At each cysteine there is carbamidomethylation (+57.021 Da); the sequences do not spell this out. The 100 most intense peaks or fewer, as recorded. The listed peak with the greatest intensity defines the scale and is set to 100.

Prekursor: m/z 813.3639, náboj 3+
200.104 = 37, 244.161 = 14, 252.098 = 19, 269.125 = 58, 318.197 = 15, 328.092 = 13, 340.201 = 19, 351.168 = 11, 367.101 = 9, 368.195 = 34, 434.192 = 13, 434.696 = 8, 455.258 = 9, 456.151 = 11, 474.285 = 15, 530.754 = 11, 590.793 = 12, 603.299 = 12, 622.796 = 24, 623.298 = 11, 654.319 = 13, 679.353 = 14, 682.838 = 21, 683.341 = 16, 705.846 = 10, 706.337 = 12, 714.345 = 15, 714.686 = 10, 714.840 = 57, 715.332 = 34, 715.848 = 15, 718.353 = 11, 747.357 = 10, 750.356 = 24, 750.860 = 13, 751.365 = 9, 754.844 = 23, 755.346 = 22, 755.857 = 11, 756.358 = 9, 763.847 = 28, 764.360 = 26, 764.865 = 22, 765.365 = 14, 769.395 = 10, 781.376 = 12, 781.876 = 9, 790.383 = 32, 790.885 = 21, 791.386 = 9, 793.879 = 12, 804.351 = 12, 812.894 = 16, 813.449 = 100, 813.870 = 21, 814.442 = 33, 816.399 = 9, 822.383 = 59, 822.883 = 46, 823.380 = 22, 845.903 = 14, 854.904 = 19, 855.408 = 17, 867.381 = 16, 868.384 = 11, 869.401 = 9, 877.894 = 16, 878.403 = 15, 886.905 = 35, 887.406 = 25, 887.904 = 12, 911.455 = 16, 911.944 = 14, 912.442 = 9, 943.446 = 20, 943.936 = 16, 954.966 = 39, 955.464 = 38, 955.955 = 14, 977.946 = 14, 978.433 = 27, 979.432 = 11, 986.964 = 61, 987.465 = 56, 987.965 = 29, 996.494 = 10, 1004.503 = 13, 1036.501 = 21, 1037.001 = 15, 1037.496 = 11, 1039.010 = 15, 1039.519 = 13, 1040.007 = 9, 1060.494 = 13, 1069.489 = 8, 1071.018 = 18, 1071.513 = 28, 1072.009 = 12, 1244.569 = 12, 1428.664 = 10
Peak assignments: 318.197 y2 +HR(+6.02); 455.258 y3 +H; 679.353 y5 +SH; 816.399 y6 +H; 1060.494 y8 +PM(+15.99); 530.754 y8 2+; 1244.569 y10 +PS; 622.796 y10 2+; 1428.664 y12 +PS; 714.840 y12 2+; 750.356 y13 2+ +A; 793.879 y14 2+ +S; 822.383 y15 2+ +G; 886.905 y16 2+ +E; 943.446 y17 2+ +L; 986.964 y18 2+ +S; 1036.501 y19 2+ +V; 200.104 b2 +AQ; 367.101 b3 +S(+79.97); 996.494 y8-CH4SO; 590.793 y10-CH4SO 2+; 682.838 y12-CH4SO 2+; 705.846 y12-H2O 2+; 706.337 y12-NH3 2+; 718.353 y13-CH4SO 2+; 790.383 y15-CH4SO 2+; 854.904 y16-CH4SO 2+; 877.894 y16-H2O 2+; 954.966 y18-CH4SO 2+; 977.946 y18-H2O 2+; 978.433 y18-NH3 2+; 1004.503 y19-CH4SO 2+; 1071.018 y20-H3PO4 2+; 269.125 b3-H3PO4; 368.195 b4-H3PO4; 623.298 y10 2+ isotope; 683.341 y12-CH4SO 2+ isotope; 750.860 y13 2+ isotope; 751.365 y13 2+ 2nd isotope; 790.885 y15-CH4SO 2+ isotope; 791.386 y15-CH4SO 2+ 2nd isotope; 822.883 y15 2+ isotope; 823.380 y15 2+ 2nd isotope; 855.408 y16-CH4SO 2+ isotope; 878.403 y16-H2O 2+ isotope; 887.406 y16 2+ isotope; 887.904 y16 2+ 2nd isotope; 955.464 y18-CH4SO 2+ isotope; 987.465 y18 2+ isotope; 987.965 y18 2+ 2nd isotope; 1037.001 y19 2+ isotope; 1037.496 y19 2+ 2nd isotope; 1071.513 y20-H3PO4 2+ isotope; 1072.009 y20-H3PO4 2+ 2nd isotope
Top candidate: AQS(+79.97)VSLEGSAPSPSPM(+15.99)HSHHHR(+6.02) (firm)
Modifications: phosphorylation on S3, oxidation on M16 and a heavy SILAC label on R22; Elemental formula: C91[13C]6H151N34O36PS; Precursor mass error: +0.4 ppm; Explained intensity: 61%; Cleavages seen: 15 of 21; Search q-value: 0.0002; Protein match: RAS guanyl-releasing protein 2 (RASGRP2, Q7LDG7); Organism: Homo sapiens; Order taken from the database: A1-Q2, P11-S12, P13-S14, P15-M16, S18-H19, H21-R22

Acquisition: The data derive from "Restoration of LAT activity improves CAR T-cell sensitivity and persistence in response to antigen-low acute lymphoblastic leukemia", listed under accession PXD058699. Taxonomy: Homo sapiens. Experimental condition: strain: Jurkat (CD22BBz CAR clone) co-incubated with NALM6; material: cells; time: 15 min co-incubation; extract: phosphopeptides (TiO2 and Fe-NTA enrichment); fraction: high pH fraction 11. The proteins had been digested by trypsin. Run on Q Exactive HF-X, fragmented with HCD.